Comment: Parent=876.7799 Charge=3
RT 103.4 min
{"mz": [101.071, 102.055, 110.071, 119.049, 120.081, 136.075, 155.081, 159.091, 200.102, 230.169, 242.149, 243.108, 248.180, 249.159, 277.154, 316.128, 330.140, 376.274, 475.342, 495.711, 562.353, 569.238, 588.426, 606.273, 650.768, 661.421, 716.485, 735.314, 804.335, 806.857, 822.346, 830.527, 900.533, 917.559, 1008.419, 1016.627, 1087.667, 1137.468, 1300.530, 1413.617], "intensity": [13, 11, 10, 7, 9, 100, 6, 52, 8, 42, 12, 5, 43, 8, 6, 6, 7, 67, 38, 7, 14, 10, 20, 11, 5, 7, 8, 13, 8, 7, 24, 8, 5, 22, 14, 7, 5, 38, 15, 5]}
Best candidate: (+229.16)-C(+57.02)TDESWEYLQAVSNQLVK(+229.16)
Probability correct: 0.90
Modifications: a TMT 6/10/11-plex tag on the N-terminus, carbamidomethylation on C1 and a TMT 6/10/11-plex tag on K18 | Chemical formula: C110[13C]8H184N26[15N]2O37S | Error: -4.9 ppm | Matched intensity: 82% | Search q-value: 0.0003 | Protein: Ovarian and testicular apolipoprotein N (ApoN, Q68RU0) | Residues: 200-217 | Taxon: Bos taurus | Observed mass: 2627.318 Da | Residues the ladder does not order: C1-D3
Matched peaks: {"101.071": "imm. Q", "102.055": "imm. E", "136.075": "imm. Y", "159.091": "imm. W", "200.102": "internal-QA", "230.169": "tag ion", "242.149": "internal-LQ", "243.108": "internal-NQ", "249.159": "internal-YL-CO", "277.154": "internal-YL", "316.128": "internal-WE", "330.140": "internal-SNQ", "376.274": "y1", "475.342": "y2", "588.426": "y3", "606.273": "b3", "716.485": "y4", "735.314": "b4", "804.335": "b5-H2O", "822.346": "b5", "830.527": "y5", "900.533": "y6-NH3", "917.559": "y6", "1008.419": "b6", "1016.627": "y7", "1087.667": "y8", "1137.468": "b7", "1300.530": "b8", "1413.617": "b9"}

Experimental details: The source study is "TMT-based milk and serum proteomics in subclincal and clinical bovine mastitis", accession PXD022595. The biological material was derived from Bos taurus. Sample details: material: serum. Protein cleavage by trypsin. Recorded on Q Exactive.